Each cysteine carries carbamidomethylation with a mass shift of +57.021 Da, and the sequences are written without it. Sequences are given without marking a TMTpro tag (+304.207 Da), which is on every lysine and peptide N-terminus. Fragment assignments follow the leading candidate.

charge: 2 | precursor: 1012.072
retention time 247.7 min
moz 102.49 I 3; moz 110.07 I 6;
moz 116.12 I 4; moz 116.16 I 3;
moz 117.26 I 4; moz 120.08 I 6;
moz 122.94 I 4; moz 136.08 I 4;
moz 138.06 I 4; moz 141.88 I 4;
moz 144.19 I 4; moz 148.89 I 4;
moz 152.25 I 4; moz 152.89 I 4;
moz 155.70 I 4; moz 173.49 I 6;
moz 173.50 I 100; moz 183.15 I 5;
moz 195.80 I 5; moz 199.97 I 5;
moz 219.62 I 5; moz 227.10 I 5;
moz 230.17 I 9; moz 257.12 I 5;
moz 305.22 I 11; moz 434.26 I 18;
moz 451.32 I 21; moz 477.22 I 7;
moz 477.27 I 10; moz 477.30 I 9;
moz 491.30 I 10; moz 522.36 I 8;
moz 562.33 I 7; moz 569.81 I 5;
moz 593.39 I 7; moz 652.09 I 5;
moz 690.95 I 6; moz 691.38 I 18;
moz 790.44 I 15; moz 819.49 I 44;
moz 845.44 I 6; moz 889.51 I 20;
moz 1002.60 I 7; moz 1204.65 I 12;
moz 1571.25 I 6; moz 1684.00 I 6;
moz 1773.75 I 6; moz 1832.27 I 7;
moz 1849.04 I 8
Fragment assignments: {"305.22": "whole tag", "451.32": "y1", "491.30": "b1", "522.36": "y2", "562.33": "b2", "593.39": "y3", "691.38": "b3", "790.44": "b4", "819.49": "y5", "889.51": "b5", "1002.60": "b6", "1204.65": "b8"}
Best hit: WAEVVLSDPEAAK, probability 99%
Calculated mass: 2022.1283 Da | Explained intensity: 37% | Bonds covered: 10 of 12 | Precursor neutral mass: 2022.129 Da | Order not shown by the fragments: S7-D8, P9-E10

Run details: The sample comes from Mus musculus. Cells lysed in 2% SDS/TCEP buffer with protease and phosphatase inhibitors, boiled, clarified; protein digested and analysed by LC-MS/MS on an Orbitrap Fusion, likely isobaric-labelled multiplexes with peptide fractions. Digestion enzyme: trypsin. MS instrument: Orbitrap Fusion | fragmentation: HCD.